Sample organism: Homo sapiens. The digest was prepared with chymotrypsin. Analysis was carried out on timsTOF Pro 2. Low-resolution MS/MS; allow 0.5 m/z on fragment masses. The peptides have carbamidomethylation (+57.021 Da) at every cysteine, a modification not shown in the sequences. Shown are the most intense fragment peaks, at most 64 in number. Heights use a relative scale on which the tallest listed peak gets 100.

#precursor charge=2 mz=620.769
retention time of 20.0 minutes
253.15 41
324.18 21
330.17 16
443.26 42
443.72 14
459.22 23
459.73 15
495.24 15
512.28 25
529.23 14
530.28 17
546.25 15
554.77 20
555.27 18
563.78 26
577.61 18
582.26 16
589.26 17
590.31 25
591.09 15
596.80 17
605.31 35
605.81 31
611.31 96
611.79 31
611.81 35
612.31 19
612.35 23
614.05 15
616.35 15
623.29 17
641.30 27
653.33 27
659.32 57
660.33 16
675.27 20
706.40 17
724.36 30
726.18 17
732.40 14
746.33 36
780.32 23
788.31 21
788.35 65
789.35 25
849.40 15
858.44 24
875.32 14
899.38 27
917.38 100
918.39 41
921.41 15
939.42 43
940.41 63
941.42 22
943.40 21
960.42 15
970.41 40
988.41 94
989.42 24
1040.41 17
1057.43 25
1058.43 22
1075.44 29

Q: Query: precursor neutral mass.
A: Subtract 1.00728 from the m/z and multiply the result by 2: 1239.523 Da.

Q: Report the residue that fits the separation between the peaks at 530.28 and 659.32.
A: For a gap of 129.04, the match is glutamate (E), with residue mass 129.04.

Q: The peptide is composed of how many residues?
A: 12 residues long.

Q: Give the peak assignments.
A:
mz,ion
253.15,y2 +SF
324.18,y3 +A
582.26,y5 +EE
1040.41,y10
443.26,b5
530.28,b6 +S
659.32,b7 +E
788.35,b8 +E
917.38,b9 +E
988.41,b10 +A
1075.44,b11 +S
780.32,y7-18
512.28,b6-18
641.30,b7-18
899.38,b9-18
970.41,b10-18
1057.43,b11-18
960.42,a10
611.31,p-18(2+)
660.33,b7 13C
789.35,b8 13C
918.39,b9 13C
989.42,b10 13C

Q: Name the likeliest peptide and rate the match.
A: {"LSGGQSEEEASF": "near certain, 99%"}